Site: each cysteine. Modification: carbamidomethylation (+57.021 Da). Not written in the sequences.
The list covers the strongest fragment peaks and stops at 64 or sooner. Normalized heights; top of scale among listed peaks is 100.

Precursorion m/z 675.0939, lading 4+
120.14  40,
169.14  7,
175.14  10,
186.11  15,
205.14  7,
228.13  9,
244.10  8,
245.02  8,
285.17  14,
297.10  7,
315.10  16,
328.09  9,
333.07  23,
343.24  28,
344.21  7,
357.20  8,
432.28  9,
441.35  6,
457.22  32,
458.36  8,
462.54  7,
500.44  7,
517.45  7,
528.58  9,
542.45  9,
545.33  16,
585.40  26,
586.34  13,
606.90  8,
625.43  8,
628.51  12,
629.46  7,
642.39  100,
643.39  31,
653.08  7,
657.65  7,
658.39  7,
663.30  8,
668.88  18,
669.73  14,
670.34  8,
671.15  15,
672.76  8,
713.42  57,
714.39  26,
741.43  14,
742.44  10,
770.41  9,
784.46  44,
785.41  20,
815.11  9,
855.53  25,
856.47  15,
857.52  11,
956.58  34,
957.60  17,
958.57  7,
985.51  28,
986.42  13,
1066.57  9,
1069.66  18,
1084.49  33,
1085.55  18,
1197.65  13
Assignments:
175.14 → y1
343.24 → y3
457.22 → y4
585.40 → y5
713.42 → y7
357.20 → y7 2+
784.46 → y8
855.53 → y9
956.58 → y10
1069.66 → y11
228.13 → b3
741.43 → b8
985.51 → b10
1084.49 → b11
1197.65 → b12
672.76 → b13 2+
815.11 → b16 2+
625.43 → y6-NH3
1066.57 → b11-H2O
642.39 → y6 or b7
120.14 → F immonium
458.36 → y4 iso1
586.34 → y5 iso1
714.39 → y7 iso1
785.41 → y8 iso1
986.42 → b10 iso1
1085.55 → b11 iso1
Shortlist:
1. AGVSPDDVDEVIFGQVLTAAAGQNPAR, 99%
Modified residues: none; Formula: C116H185N33O41; Explained intensity: 62%; Bonds covered: 15 of 26; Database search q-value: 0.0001; Neutral mass: 2696.346 Da; Order not shown by the fragments: A1-V3, S4-V8, D9-E10, G14-V16, A21-G22, P25-A26

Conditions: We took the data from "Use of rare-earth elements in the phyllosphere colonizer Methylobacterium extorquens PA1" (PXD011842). Species of origin: Methylorubrum extorquens PA1. The sample: strain: PA1; material: bacterial cells; setting: in planta (Arabidopsis thaliana phyllosphere). Digestion: trypsin. Spectra from Orbitrap Fusion, fragmentation method HCD. The fragment scans are low resolution (about ±0.5 m/z).